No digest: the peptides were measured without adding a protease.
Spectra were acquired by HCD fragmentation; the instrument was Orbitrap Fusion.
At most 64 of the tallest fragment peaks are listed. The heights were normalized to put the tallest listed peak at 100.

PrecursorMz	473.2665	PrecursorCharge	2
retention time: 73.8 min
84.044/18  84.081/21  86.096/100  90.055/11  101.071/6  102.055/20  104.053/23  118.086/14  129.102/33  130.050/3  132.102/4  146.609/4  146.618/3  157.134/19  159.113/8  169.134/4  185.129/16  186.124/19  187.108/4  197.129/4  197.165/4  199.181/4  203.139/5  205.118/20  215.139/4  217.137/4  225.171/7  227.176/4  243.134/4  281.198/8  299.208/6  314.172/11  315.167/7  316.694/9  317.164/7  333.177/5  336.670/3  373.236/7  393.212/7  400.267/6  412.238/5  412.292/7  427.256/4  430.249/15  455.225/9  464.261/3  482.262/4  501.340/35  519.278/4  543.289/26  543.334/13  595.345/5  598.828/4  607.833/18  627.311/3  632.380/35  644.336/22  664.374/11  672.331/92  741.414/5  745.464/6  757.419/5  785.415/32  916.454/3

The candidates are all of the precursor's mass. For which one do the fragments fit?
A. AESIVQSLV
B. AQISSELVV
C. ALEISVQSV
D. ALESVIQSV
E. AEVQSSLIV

C = ALEISVQSV. A count of matched b and y ions gives 1 for A, 1 for B, 8 for C, 6 for D and 1 for E.

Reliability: 99%
Annotated peaks: 86.096 [imm(L/I)] | 102.055 [imm(E)] | 205.118 [y2] | 157.134 [a2] | 84.044 [imm(E-H2O)] | 185.129 [b2] | 118.086 [y1] | 314.172 [b3] | 315.167 [y3-H2O] | 101.071 [imm(Q)] | 333.177 [y3] | 741.414 [b7] | 595.345 [b6-H2O] | 427.256 [b4] | 187.108 [y2-H2O] | 519.278 [y5] | 464.261 [p-H2O++]